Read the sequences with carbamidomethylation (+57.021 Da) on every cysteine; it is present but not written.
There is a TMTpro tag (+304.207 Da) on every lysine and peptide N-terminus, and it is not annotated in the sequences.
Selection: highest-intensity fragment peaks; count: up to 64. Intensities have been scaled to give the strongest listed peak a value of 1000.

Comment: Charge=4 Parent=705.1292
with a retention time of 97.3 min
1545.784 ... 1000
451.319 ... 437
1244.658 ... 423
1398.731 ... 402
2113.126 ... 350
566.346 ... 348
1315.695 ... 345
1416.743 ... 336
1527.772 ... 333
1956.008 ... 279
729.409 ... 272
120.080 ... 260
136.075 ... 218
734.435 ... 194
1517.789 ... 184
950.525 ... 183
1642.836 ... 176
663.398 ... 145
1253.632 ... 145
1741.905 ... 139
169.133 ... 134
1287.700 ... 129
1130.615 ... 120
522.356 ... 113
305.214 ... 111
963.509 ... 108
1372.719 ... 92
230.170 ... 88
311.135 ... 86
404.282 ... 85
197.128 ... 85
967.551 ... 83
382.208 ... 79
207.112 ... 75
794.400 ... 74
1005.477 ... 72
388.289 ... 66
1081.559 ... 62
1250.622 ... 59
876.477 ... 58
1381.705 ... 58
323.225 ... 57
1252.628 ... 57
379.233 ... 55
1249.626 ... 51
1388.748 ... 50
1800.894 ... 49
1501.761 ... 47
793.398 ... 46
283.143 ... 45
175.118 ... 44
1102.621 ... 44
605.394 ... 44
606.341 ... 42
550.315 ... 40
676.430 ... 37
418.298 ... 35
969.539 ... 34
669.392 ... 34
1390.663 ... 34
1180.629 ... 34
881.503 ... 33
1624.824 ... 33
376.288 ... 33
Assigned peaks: 451.319 y1 +K, 566.346 y2 +D, 729.409 y3 +Y, 876.477 y4 +F, 963.509 y5 +S, 967.551 b5, 1130.615 b6 +Y, 1244.658 b7 +N, 1315.695 b8 +A, 1416.743 b9 +T, 1545.784 b10 +E, 1642.836 b11 +P, 1741.905 b12 +V, 950.525 b5-17, 1398.731 b9-18, 1527.772 b10-18, 1624.824 b11-18, 1102.621 a6, 1287.700 a8, 1388.748 a9, 1517.789 a10, 169.133 int(PV-28), 197.128 int(PV), 120.080 Imm-F, 136.075 Imm-Y, 305.214 cleaved tag
Assignment: RLETYYNATEPVISFYDK (prob. 99%)
Modified residues: only the fixed ones | Mass error: -0.2 ppm | Share of listed intensity explained: 67% | Protein's organism: Mus musculus | Residues whose order the peaks leave open: R1-Y5
Likely interfering peptide: STGLAFSLYQAM(ox)AK, 3+, precursor 704.73. Ions: 522.356 y2, 550.315 b3, 663.398 b4, 669.392 y3, 734.435 b5, 881.503 b6

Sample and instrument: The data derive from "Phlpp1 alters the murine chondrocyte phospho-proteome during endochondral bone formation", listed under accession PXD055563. Species of origin: Mus musculus. Recorded for this sample: material: chondrocytes; extract: total protein (unenriched); fraction: 07. The enzyme used for digestion was trypsin. The data come from Orbitrap Fusion Lumos.